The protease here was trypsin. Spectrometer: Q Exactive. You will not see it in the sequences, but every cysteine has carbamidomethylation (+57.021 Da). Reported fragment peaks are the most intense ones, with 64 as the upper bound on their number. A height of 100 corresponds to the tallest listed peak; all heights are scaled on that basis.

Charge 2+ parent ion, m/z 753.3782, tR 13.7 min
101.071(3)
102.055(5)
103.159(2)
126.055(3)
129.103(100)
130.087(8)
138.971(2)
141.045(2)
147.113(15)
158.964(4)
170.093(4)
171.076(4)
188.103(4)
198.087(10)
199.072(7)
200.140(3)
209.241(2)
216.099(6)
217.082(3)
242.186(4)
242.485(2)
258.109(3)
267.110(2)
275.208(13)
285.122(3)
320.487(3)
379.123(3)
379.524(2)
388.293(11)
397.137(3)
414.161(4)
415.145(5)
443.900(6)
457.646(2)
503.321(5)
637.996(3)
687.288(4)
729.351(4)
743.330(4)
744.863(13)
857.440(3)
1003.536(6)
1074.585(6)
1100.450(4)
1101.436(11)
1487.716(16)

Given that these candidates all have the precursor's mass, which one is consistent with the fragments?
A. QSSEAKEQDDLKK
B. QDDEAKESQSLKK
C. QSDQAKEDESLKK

Best fit: A
Count of matched b and y ions: 7 for A, 4 for B and 4 for C.

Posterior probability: 0.99
Peak assignments: 129.103: y1-H2O, 147.113: y1, 275.208: y2, 744.863: prec-NH3²⁺, 388.293: y3, 1101.436: b10-NH3, 198.087: b2-H2O, 130.087: y1-NH3, 199.072: b2-NH3, 1003.536: y8, 216.099: b2, 1074.585: y9, 503.321: y4, 102.055: immonium E, 415.145: b4-NH3, 414.161: b4-H2O, 188.103: a2, 1100.450: b10-H2O, 743.330: b7-NH3, 242.186: int LK, 200.140: int AK, 857.440: y7-H2O, 258.109: int EQ, 217.082: int SE, 285.122: b3-H2O, 101.071: a1